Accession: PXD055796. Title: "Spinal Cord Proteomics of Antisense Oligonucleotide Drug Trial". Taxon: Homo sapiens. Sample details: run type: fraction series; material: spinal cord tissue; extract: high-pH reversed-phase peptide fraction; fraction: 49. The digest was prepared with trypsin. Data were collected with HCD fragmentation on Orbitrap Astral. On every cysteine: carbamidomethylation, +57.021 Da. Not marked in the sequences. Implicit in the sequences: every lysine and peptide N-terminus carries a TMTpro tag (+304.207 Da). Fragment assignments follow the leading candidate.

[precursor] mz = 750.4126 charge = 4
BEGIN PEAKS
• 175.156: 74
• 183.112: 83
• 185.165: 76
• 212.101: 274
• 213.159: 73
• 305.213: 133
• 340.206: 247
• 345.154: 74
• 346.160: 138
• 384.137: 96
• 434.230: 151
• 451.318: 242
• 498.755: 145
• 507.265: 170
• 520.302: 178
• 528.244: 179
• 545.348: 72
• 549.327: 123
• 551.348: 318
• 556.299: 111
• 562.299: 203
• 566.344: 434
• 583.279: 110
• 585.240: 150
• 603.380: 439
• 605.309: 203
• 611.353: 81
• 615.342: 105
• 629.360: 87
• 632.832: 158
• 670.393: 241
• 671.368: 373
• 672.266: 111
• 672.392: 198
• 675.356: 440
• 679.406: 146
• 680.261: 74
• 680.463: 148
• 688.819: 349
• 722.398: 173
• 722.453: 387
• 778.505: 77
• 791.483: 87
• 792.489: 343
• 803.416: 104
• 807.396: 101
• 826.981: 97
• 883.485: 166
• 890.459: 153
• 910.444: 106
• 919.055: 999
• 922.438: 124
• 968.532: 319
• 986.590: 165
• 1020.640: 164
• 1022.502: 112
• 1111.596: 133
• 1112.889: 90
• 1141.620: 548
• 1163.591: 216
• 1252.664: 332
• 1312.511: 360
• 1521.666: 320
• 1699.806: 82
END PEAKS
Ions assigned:
cleaved tag	305.213
y1	451.318
b2	551.348
y2	566.344
b3	679.406
b4	792.489
y6	968.532
y8	1252.664
Assignment: FVQLINTVLNGDQHFMSALDK
Estimated confidence: 90%
Error: -1.0 ppm
Intensity explained: 18%
Bonds covered: 7 of 20
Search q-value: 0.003
From protein: Cullin-2 (CUL2, Q13617)
Location: 350-370
Measured neutral mass: 2997.621 Da
Order taken from the database: F1-V2, I5-Q13, H14-F15, M16-L19